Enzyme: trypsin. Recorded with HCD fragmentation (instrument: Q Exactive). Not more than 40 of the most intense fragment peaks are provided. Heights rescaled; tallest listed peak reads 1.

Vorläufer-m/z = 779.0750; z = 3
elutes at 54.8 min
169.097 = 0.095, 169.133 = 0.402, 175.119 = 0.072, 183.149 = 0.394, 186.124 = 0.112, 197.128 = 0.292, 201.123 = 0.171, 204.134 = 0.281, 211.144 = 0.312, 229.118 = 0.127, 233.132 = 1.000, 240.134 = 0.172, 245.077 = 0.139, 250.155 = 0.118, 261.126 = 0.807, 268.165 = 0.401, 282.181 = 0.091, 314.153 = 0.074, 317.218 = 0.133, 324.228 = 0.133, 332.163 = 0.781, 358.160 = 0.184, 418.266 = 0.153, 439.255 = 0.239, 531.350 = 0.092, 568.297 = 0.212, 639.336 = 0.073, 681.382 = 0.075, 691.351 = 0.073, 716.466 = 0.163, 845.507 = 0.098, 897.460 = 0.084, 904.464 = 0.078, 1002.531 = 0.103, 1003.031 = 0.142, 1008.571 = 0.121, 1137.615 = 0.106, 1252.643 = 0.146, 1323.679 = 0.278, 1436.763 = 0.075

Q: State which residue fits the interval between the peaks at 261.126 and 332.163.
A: The step is 71.037; alanine (A) has residue mass 71.037 and matches it.

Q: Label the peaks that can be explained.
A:
a2	233.132
b2	261.126
b3	332.163
b3-CH4SO	268.165
int PI-CO	183.149
int PI	211.144
b2-CH4SO	197.128
y2	204.134
y12	1323.679
int PILD	439.255
int PILDE	568.297
int LDE	358.160
y4-NH3++	201.123
y7	716.466
y4	418.266
y11	1252.643
y18++ isotope	1003.031
int DE	245.077
y3	317.218
int PIL	324.228
int LD	229.118
y9	1008.571
y2-H2O	186.124
y10	1137.615
y18++	1002.531
y8	845.507
int AP	169.097
y5	531.350
int IAP	282.181
y16++	897.460
y13	1436.763
int PILDEI	681.382
b3-H2O	314.153

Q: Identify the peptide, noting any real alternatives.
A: M[Oxidation]IAPILDEIADEYEGKLTIGK
Estimated probability: 99%

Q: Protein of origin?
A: Thioredoxin (trxA, B6EPA5), residues 38 to 58.

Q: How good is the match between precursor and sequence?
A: Using the theoretical m/z of 779.0749, one obtains an error of +0.1 ppm.

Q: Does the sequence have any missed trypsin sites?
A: The chain stayed uncut after K16, which makes 1.